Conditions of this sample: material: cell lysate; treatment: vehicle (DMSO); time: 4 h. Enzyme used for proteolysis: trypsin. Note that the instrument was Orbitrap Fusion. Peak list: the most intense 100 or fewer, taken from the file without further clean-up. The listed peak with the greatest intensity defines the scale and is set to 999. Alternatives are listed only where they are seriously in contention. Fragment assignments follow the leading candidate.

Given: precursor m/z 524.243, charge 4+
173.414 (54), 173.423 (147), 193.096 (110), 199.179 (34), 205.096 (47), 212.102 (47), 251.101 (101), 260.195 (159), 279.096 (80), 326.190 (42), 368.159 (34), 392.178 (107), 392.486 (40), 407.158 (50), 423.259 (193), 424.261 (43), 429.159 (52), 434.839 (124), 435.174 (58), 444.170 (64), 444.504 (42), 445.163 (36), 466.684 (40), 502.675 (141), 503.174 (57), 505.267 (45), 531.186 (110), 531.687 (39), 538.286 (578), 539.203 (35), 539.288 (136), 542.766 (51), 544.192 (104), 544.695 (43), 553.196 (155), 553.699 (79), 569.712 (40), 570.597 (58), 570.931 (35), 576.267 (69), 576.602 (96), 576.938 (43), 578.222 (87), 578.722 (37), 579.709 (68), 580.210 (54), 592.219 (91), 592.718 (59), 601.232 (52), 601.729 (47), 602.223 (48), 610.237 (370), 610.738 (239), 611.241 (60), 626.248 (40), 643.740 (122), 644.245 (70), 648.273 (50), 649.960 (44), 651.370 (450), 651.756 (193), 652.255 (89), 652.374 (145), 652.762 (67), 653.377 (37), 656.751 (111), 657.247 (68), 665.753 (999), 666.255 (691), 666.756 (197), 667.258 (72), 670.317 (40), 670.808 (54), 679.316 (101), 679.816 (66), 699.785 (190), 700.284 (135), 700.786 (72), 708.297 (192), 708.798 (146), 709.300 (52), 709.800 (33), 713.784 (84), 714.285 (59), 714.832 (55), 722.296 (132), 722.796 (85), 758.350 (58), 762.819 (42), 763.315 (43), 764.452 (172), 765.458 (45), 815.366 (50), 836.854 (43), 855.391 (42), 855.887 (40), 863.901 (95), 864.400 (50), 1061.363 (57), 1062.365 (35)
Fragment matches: 205.096 b2; 260.195 y2; 326.190 y5^2; 368.159 b3; 392.178 internal-LDY; 423.259 y3; 424.261 y3 13C; 505.267 internal-LLDY; 538.286 y4; 539.288 y4 13C; 648.273 b6-H2O; 651.370 y5; 652.374 y5 13C; 653.377 y5 13C2; 670.317 y11-H2O^2; 670.808 y11-NH3^2; 679.316 y11^2; 679.816 y11^2 13C; 714.832 y12^2; 758.350 y13^2; 764.452 y6; 765.458 y6 13C; 815.366 y14^2; 855.391 y15-NH3^2; 855.887 y15-NH3^2 13C; 863.901 y15^2; 864.400 y15^2 13C
Rank 1: FGYPNSANDTPQLLDYLK + a calcium ion in place of two protons (+37.947 Da) (site open) (confidence 90%)
Protein: Sugar phosphate isomerase/epimerase (ABID13_002833, A0A3E2VS48)
Protein's organism: Enterocloster citroniae